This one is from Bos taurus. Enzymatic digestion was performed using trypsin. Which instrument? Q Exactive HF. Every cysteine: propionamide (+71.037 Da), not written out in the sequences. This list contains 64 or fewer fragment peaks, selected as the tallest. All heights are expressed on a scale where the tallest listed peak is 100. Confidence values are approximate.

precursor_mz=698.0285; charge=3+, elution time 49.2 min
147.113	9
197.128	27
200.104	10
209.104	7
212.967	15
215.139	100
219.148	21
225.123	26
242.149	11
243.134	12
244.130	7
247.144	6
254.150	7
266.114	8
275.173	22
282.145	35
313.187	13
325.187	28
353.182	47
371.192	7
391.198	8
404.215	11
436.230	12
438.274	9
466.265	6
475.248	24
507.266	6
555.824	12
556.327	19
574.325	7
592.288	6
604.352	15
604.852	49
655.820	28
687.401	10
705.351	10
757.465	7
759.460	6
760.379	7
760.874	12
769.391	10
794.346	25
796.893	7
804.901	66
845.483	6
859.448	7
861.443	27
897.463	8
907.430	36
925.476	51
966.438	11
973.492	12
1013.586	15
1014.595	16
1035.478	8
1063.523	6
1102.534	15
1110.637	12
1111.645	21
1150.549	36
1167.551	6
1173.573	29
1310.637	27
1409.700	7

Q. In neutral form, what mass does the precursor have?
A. 2091.064 Da [(m/z − 1.00728) × 3].

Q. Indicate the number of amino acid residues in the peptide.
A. The peptide is 21 residues long.

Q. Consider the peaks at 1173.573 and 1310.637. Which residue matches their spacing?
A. Difference 137.064, in line with histidine (H) (residue mass 137.059).

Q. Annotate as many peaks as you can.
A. y1 +K 147.11; y3 +GA 275.17; y4 +E 404.22; y5 +A 475.25; y6 +V 574.33; y7 +L 687.40; y9 +GD 859.45; y10 +N 973.49; y11 +E 1102.53; y12 +A 1173.57; y13 +H 1310.64; y13 2+ 655.82; y14 +V 1409.70; y14 2+ 705.35; y15 2+ +Q 769.39; y16 2+ +A 804.90; y17 2+ +I 861.44; y19 2+ +GA 925.48; b2 +EI 243.13; b4 +GA 371.19; y15-H2O 2+ 760.38; y15-NH3 2+ 760.87; b2-H2O 225.12; b3-H2O 282.15; b4-H2O 353.18; b5-H2O 466.27; a2 215.14; internal AQ 200.10; internal HA 209.10; internal IGA 242.15; internal IAQ 313.19; internal AQVH 436.23

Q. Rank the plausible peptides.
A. {"EIGAIAQVHAENGDLVAEGAK": "firm, 99%"}
Another precursor seems to contribute: FVSGVLSDQMSAR, charge 2, m/z 698.85; its peaks: b2 247.14; b4 391.20; y5 592.29; y7 794.35; y8 907.43; y10 1063.52; y11 1150.55